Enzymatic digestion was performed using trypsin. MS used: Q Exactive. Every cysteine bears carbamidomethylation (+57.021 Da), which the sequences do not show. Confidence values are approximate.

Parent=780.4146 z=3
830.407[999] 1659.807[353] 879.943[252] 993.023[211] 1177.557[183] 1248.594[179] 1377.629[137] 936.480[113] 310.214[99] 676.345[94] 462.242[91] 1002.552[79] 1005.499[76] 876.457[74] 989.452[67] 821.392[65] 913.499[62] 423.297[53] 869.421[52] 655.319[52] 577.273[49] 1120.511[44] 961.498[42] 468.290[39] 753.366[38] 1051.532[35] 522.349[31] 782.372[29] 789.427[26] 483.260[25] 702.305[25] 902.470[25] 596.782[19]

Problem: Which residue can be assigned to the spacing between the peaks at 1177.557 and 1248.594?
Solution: Difference 71.037, in line with alanine (A) (residue mass 71.037).

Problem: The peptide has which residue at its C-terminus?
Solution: Arginine [R].

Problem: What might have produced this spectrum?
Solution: SAPVIIVPGKEAGDESIVDWTR
Estimated confidence: firm, 99%

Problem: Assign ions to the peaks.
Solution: 462.242 y_3, 577.273 y_4, 676.345 y_5, 789.427 y_6, 876.457 y_7, 1005.499 y_8, 1120.511 y_9, 1177.557 y_10, 1248.594 y_11, 1377.629 y_12, 753.366 y_13²⁺, 1659.807 y_15, 830.407 y_15²⁺, 879.943 y_16²⁺, 936.480 y_17²⁺, 993.023 y_18²⁺, 468.290 b_5, 821.392 y_15-H2O²⁺, 310.214 int. PVI, 423.297 int. PVII, 483.260 int. PGKEA

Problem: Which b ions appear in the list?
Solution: b5.

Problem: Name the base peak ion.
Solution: What appears at m/z 830.407 is y_15²⁺, namely the last 15 residues (PGKEAGDESIVDWTR), charge 2+.

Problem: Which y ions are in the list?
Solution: y3, y4, y5, y6, y7, y8, y9, y10, y11, y12, y13, y15, y16, y17 and y18.